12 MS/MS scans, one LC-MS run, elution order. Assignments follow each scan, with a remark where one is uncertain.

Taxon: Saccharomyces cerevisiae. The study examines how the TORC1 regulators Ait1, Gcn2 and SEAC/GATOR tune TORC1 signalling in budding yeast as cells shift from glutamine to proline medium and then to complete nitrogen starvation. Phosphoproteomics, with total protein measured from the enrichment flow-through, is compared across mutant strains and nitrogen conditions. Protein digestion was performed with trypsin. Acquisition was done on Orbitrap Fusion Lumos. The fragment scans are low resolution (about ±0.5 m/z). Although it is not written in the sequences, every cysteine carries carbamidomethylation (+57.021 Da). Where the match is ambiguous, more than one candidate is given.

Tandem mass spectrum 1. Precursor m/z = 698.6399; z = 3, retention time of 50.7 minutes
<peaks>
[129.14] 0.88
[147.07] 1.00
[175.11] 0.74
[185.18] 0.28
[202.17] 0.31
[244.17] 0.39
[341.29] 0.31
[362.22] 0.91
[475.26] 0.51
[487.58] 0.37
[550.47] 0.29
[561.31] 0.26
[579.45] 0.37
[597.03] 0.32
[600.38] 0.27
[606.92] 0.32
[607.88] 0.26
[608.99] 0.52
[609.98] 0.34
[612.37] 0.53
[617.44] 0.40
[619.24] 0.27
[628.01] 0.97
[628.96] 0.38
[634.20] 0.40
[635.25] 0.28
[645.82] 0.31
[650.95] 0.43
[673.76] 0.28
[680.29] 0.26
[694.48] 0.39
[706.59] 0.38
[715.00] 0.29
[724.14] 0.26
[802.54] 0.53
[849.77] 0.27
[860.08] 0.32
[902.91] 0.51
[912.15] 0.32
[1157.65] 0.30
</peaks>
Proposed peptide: SSSNSSSS(ph)GHQNEIHIGASK
Confidence in the match: 50%
Other possibilities: SSSNSSS(ph)SGHQNEIHIGASK (prob. 25%); SSSNSS(ph)SSGHQNEIHIGASK (prob. 10%); SSSNS(ph)SSSGHQNEIHIGASK (prob. 5%)
The peaks do not settle the modification site.
What each peak is for the first candidate: 362.22: y4; 475.26: y5 +I; 612.37: y6 +H; 617.44: y11 2+; 645.82: y12 2+ +G; 860.08: y16 2+; 175.11: b2 +SS; 129.14: y1-H2O; 680.29: y13-H3PO4 2+; 724.14: y14-H3PO4 2+; 619.24: b7-H2O; 147.07: y1 or a2

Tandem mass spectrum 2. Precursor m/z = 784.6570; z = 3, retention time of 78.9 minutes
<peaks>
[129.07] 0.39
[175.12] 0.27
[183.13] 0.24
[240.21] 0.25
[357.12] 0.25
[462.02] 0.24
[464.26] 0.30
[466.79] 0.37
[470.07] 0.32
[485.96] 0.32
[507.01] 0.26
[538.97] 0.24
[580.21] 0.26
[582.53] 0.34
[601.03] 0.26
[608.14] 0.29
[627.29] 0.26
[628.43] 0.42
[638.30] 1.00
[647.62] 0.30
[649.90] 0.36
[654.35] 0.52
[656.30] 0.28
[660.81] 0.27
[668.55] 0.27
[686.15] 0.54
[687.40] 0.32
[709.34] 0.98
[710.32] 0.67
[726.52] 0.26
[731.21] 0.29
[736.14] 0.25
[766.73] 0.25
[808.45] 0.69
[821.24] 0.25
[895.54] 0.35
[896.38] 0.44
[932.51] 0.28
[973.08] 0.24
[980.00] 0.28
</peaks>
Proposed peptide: S(ph)DSGVHS(ph)PITDNSSVASSTTSR
Confidence in the match: 25%
Other possibilities: SDS(ph)GVHS(ph)PITDNSSVASSTTSR (prob. 20%); SDSGVHS(ph)PITDNS(ph)SVASSTTSR (prob. 10%); SDSGVHS(ph)PIT(ph)DNSSVASSTTSR (prob. 10%)
The peaks do not settle the modification site.
What each peak is for the first candidate: 175.12: y1 +R; 464.26: y4 +TTS; 638.30: y6 +SS; 709.34: y7 +A; 808.45: y8 +V; 895.54: y9 +S; 686.15: b12 2+; 580.21: b11-H3PO4 2+

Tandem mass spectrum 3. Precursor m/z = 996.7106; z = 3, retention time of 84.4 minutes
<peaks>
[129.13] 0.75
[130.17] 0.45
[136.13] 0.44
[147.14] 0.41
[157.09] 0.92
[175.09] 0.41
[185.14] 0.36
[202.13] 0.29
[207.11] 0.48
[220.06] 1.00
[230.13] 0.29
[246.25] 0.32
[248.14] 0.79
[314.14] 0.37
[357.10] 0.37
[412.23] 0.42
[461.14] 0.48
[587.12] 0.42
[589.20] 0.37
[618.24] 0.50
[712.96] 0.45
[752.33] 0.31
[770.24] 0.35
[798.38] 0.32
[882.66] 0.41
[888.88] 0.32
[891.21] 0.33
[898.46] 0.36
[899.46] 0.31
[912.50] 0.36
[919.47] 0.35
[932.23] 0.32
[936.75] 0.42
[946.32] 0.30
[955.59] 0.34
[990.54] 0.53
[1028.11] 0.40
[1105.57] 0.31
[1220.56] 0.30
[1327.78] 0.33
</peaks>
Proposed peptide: CSPSFEQYDNDDT(ph)EDDAGEDKDEVK
Confidence in the match: 80%
Other possibilities: CSPS(ph)FEQYDNDDTEDDAGEDKDEVK (prob. 5%)
The peaks do not settle the modification site.
What each peak is for the first candidate: 147.14: y1 +K; 246.25: y2 +V; 618.24: y5 +KDE; 919.47: y8 +GED; 990.54: y9 +A; 1105.57: y10 +D; 1220.56: y11 +D; 248.14: b2 +CS; 129.13: y1-H2O; 888.88: y16-H3PO4 2+; 946.32: y17-H3PO4 2+; 1028.11: y18-H3PO4 2+; 230.13: b2-H2O; 220.06: a2; 136.13: imm Y

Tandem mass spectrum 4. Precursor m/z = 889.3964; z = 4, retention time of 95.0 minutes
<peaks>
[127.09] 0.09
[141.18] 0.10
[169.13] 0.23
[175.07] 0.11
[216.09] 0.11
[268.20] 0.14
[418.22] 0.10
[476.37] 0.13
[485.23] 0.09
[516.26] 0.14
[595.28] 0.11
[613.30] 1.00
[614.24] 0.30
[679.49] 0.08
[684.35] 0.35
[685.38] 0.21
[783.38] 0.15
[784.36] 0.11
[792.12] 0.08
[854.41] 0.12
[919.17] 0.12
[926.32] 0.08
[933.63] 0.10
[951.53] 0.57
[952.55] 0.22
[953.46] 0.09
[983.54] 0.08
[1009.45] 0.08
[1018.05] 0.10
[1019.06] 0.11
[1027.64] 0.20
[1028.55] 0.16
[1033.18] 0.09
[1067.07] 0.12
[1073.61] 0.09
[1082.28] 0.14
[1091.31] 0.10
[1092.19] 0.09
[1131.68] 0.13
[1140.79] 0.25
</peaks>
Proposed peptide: AMNTPEGKNESFHDNLS(ph)ES(ph)QVQPAVAPPNTGK
Confidence in the match: 30%
Other possibilities: AMNTPEGKNES(ph)FHDNLSES(ph)QVQPAVAPPNTGK (prob. 25%); AMNTPEGKNES(ph)FHDNLS(ph)ESQVQPAVAPPNTGK (prob. 20%); AMNT(ph)PEGKNES(ph)FHDNLSESQVQPAVAPPNTGK (prob. 5%)
The peaks do not settle the modification site.
What each peak is for the first candidate: 516.26: y5; 613.30: y6 +P; 684.35: y7 +A; 783.38: y8 +V; 854.41: y9 +A; 951.53: y10 +P; 476.37: y10 2+; 418.22: b4; 595.28: y6-H2O; 926.32: b9-NH3; 175.07: a2; 614.24: y6 isotope; 685.38: y7 isotope; 952.55: y10 isotope

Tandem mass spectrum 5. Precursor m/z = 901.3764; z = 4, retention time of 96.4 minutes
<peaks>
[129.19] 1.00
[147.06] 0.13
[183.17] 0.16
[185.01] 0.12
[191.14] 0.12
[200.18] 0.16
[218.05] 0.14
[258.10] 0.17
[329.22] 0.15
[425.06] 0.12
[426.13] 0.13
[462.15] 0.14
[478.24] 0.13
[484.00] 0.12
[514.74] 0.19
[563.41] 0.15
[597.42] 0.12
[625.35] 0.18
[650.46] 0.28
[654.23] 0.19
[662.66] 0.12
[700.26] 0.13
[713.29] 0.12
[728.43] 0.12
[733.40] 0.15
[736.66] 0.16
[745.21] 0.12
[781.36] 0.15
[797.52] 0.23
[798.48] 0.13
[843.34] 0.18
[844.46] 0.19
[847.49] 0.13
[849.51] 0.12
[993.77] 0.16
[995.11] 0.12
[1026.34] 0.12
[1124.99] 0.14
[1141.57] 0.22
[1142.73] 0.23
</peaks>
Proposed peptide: AFKPLESDADKYNDVIEDES(ph)DDDNM(ox)STDEAK
Confidence in the match: 65%
Other possibilities: AFKPLES(ph)DADKYNDVIEDESDDDNM(ox)STDEAK (prob. 20%)
The peaks do not settle the modification site.
What each peak is for the first candidate: 563.41: y5; 650.46: y6 +S; 797.52: y7 +M(ox); 1141.57: y10 +DDN; 847.49: b15 2+; 1026.34: b18 2+ +IED; 129.19: y1-H2O; 200.18: y2-H2O; 329.22: b3-H2O or y3-H2O; 798.48: y7 isotope

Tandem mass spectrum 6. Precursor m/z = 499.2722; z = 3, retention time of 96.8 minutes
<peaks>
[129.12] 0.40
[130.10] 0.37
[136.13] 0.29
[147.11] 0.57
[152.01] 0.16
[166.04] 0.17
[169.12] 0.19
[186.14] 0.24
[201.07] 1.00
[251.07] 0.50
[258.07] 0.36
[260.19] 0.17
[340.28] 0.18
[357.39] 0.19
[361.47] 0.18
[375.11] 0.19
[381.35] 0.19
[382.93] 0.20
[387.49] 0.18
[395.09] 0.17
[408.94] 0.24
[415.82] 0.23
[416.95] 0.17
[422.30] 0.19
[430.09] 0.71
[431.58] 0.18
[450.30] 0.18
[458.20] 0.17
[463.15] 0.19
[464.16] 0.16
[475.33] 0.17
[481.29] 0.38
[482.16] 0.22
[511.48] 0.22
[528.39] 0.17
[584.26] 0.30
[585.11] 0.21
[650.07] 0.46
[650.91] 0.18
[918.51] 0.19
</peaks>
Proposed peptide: VNS(ph)SSTIRLPTLK
Confidence in the match: 50%
Other possibilities: VNSS(ph)STIRLPTLK (prob. 20%); VNSSST(ph)IRLPTLK (prob. 15%); VNSSS(ph)TIRLPTLK (prob. 10%)
The peaks do not settle the modification site.
What each peak is for the first candidate: 147.11: y1 +K; 260.19: y2 +L; 361.47: y3 +T; 458.20: y4 +P; 463.15: b8 2+; 129.12: y1-H2O; 650.07: y12-H3PO4 2+; 186.14: a2

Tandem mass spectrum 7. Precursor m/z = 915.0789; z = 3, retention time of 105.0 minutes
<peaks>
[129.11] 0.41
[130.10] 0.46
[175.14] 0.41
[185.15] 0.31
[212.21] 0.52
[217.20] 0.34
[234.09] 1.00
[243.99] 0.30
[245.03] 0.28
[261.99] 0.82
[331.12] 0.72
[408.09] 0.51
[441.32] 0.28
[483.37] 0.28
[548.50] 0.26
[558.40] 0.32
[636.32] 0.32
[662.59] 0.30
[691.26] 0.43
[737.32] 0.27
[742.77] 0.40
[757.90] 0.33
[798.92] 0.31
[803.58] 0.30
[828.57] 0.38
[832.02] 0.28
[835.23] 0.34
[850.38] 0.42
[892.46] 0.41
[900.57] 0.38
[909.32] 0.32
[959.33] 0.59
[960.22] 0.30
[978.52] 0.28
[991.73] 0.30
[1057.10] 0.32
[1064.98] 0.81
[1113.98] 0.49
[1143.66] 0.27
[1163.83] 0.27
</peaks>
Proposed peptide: none found

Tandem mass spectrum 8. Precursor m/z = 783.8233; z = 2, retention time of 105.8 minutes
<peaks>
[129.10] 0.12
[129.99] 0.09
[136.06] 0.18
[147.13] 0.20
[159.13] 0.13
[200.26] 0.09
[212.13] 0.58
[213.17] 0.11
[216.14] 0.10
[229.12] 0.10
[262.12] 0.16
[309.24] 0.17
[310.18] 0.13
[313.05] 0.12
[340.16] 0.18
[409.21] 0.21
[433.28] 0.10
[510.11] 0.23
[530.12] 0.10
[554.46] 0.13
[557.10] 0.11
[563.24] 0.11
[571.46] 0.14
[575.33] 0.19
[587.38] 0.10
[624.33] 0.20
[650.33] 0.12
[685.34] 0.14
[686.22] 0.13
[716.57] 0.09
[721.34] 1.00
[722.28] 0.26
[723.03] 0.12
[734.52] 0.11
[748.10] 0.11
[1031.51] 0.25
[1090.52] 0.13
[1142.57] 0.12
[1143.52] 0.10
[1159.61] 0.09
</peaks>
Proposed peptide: S(ph)AAQS(ph)QLPNTFDK
Confidence in the match: 99%
What each peak is: 147.13: y1 +K; 262.12: y2 +D; 409.21: y3 +F; 510.11: y4 +T; 624.33: y5 +N; 721.34: y6 +P; 129.10: y1-H2O; 1031.51: y9-H3PO4; 1159.61: y10-H3PO4; 212.13: b3-H3PO4; 340.16: b4-H3PO4; 722.28: y6 isotope

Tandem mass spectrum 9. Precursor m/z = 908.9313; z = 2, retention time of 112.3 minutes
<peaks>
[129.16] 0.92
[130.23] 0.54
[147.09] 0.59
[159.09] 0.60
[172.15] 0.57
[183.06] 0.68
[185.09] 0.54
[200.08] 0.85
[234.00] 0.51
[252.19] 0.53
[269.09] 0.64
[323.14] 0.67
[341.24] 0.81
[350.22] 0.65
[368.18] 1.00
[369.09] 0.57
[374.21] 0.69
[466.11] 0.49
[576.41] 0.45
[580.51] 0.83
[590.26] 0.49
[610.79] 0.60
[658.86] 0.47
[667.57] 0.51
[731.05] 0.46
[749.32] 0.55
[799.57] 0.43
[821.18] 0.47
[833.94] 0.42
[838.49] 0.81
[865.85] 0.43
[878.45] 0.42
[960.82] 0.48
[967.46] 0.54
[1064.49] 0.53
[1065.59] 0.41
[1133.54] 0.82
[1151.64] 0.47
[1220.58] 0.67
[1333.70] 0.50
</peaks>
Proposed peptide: QASVIS(ph)PSETFSENIK
Confidence in the match: 80%
Other possibilities: QAS(ph)VISPSETFSENIK (prob. 15%)
The peaks do not settle the modification site.
What each peak is for the first candidate: 147.09: y1 +K; 374.21: y3 +NI; 590.26: y5 +SE; 838.49: y7 +TF; 967.46: y8 +E; 1151.64: y10 +PS; 576.41: y10 2+; 200.08: b2 +QA; 129.16: y1-H2O; 1220.58: y11-H3PO4; 610.79: y11-H3PO4 2+; 1333.70: y12-H3PO4; 183.06: b2-NH3; 269.09: b3-H2O; 368.18: b4-H2O; 172.15: a2

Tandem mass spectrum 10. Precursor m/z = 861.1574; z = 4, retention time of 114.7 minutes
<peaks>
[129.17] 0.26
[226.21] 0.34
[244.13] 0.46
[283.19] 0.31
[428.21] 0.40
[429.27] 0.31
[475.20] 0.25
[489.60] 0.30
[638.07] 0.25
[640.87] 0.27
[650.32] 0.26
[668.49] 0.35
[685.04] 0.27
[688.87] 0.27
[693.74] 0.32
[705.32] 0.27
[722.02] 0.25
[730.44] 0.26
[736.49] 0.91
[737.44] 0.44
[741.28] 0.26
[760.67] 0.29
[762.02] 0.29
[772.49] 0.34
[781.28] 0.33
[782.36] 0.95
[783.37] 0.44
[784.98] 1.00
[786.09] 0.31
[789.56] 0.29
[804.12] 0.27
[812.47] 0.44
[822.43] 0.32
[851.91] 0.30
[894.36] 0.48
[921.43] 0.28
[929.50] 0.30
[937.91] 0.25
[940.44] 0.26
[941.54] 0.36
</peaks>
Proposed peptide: KTS(ph)GS(ph)SNINDKIPGQSVPPPNSFFPQEPSPK
Confidence in the match: 15%
Other possibilities: KT(ph)S(ph)GSSNINDKIPGQSVPPPNSFFPQEPSPK (prob. 10%); KT(ph)SGS(ph)SNINDKIPGQSVPPPNSFFPQEPSPK (prob. 10%); KTSGSS(ph)NINDKIPGQS(ph)VPPPNSFFPQEPSPK (prob. 10%)
The peaks do not settle the modification site.
What each peak is for the first candidate: 244.13: y2 +PK; 428.21: y4 +PS; 782.36: y7 +PQE; 929.50: y8 +F; 736.49: y13 2+; 784.98: y14 2+ +P; 937.91: b17 2+; 789.56: b22 3+; 129.17: y1-H2O; 226.21: y2-H2O; 804.12: b7-H2O; 783.37: y7 isotope

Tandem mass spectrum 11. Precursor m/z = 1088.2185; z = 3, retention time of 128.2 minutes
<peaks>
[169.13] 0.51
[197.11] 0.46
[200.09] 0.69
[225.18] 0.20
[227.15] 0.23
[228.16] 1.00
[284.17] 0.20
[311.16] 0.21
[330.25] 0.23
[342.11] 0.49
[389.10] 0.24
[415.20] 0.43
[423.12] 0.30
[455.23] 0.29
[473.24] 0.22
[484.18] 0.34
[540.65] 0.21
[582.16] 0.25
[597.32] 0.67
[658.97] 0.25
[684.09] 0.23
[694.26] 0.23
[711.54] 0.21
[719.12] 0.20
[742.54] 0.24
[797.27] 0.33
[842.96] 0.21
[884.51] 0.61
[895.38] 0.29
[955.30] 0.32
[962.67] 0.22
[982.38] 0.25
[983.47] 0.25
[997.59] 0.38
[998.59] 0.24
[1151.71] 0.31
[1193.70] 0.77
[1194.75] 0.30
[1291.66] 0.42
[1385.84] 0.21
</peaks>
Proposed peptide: NLNITSEAEIKNEDVTAEPVLSTVLS(ph)PNGK
Confidence in the match: 90%
What each peak is: 415.20: y4; 582.16: y5 +S(ph); 895.38: y8 +TVL; 982.38: y9 +S; 1291.66: y12 +PVL; 228.16: b2 +NL; 342.11: b3 +N; 455.23: b4 +I; 484.18: y5-H3PO4; 597.32: y6-H3PO4; 884.51: y9-H3PO4; 997.59: y10-H3PO4; 1193.70: y12-H3PO4; 200.09: a2; 998.59: y10-H3PO4 isotope; 1194.75: y12-H3PO4 isotope

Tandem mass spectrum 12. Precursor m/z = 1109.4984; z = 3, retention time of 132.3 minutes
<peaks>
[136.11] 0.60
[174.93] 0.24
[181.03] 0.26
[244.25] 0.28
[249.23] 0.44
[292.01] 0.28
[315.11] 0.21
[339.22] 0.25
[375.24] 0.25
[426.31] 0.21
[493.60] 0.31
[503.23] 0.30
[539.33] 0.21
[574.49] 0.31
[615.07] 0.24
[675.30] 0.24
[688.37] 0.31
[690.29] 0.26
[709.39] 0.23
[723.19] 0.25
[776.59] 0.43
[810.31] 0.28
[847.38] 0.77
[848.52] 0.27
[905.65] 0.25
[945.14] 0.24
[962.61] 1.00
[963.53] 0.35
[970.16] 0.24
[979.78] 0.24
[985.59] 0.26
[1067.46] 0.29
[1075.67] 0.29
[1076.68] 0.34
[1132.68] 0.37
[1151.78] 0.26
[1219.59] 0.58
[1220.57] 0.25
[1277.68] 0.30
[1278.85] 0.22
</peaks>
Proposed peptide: IYT(ph)EASRS(ph)LYEYQLDDSGIDATTAQVTR
Confidence in the match: 10%
Other possibilities: IY(ph)TEAS(ph)RSLYEYQLDDSGIDATTAQVTR (prob. 10%); IY(ph)TEASRS(ph)LYEYQLDDSGIDATTAQVTR (prob. 10%); IYT(ph)EAS(ph)RSLYEYQLDDSGIDATTAQVTR (prob. 10%)
The peaks do not settle the modification site.
What each peak is for the first candidate: 375.24: y3 +VTR; 503.23: y4 +Q; 574.49: y5 +A; 675.30: y6 +T; 776.59: y7 +T; 847.38: y8 +A; 962.61: y9 +D; 1075.67: y10 +I; 1132.68: y11 +G; 1219.59: y12 +S; 688.37: b11-H3PO4 2+; 1277.68: b22-H3PO4 2+; 249.23: a2; 1076.68: precursor-H3PO4 3+; 136.11: imm Y; 848.52: y8 isotope; 963.53: y9 isotope; 1220.57: y12 isotope